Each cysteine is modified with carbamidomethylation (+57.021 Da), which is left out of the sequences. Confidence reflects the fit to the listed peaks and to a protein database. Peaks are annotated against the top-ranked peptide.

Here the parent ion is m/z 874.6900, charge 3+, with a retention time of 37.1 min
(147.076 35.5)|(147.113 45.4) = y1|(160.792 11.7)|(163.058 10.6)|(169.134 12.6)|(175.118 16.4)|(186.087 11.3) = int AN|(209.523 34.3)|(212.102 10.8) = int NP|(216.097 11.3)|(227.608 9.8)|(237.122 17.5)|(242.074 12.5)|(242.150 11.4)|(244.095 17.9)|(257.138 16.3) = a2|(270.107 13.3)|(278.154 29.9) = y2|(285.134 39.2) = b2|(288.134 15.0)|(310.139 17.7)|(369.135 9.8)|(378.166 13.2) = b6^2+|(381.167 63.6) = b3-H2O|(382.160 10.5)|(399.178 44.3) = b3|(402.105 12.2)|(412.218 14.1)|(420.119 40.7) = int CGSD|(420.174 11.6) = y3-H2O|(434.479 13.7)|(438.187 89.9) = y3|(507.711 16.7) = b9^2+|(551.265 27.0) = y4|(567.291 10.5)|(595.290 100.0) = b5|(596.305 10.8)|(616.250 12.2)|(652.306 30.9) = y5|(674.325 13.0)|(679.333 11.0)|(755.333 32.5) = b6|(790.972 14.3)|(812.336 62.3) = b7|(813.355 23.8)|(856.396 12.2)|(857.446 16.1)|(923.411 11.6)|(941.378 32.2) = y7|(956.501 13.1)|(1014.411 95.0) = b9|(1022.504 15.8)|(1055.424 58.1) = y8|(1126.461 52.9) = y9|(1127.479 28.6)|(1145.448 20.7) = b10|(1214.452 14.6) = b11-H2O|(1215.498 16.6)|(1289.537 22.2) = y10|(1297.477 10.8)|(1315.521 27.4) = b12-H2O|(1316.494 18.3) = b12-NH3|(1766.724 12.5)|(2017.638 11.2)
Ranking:
#1 HFNPVCGSDMSTYANECTLCMK	0.99
Calculated monoisotopic mass: 2621.0477 Da | Backbone bonds with an ion: 16 of 21 | Protein match: Serine protease inhibitor Kazal-type 2 (SPINK2, P20155) | Protein positions: 47-68 | Taxon: Homo sapiens | Neutral mass: 2621.048 Da | Residues whose order the peaks leave open: H1-F2, P4-V5, S8-D9, S11-T12, E16-C17

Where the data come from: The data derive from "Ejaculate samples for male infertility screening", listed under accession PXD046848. Organism: Homo sapiens. The sample: material: whole ejaculate; clinical group: healthy normozoospermic fertile. Digested with trypsin. The peptides were measured on Q Exactive HF.